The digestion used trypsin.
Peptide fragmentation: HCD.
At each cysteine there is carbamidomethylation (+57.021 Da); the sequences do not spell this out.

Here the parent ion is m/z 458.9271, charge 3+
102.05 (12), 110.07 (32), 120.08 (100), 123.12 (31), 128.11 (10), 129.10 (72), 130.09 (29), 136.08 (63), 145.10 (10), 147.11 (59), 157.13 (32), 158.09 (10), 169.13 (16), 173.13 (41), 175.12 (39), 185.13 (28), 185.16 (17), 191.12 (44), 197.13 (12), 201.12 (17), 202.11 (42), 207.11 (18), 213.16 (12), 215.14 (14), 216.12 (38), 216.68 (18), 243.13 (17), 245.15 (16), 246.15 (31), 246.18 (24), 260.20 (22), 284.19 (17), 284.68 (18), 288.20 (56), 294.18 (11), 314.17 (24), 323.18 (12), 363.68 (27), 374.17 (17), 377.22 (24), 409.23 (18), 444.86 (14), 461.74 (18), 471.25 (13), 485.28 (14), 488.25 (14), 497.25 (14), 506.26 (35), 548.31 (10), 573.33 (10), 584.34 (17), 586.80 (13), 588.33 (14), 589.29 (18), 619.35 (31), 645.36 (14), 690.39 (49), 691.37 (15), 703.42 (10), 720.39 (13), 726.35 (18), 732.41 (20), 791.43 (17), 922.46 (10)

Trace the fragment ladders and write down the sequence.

Precursor at m/z 458.9271 and 3+, hence neutral mass 1373.759 Da.

y ladder, starting at 19.018 for water plus a proton, read from the C-terminus:
y1 147.11: +128.09 = K
y2 246.18: +99.07 = V
y3 377.22: +131.04 = M
y4 506.26: +129.04 = E
y5 619.35: +113.09 = L/I
y6 690.39: +71.04 = A
y7 791.43: +101.04 = T
Subtracting the last y ion from MH+: 583.34 = residues left unassigned

b series, reading in from the N-terminus, initial value a proton (1.007):
b? 471.25: +470.24 = residues left unassigned
b? 584.34: +113.09 = L/I

Sequence with mass gaps: {470.24}LTALEMVK. L = Leu or Ile.

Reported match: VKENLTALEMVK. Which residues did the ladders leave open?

VKEN weighs 470.249, for the gap of 470.24.
The whole peptide comes to 1373.759 Da, against 1373.759 measured.

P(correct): 99%
Interpreted peaks: 102.05 imm E | 129.10 y1-H2O | 130.09 y1-NH3 | 147.11 y1 | 246.18 y2 | 314.17 ALE internal | 377.22 y3 | 471.25 b4 | 488.25 y4-H2O | 506.26 y4 | 584.34 b5 | 619.35 y5 | 690.39 y6 | 791.43 y7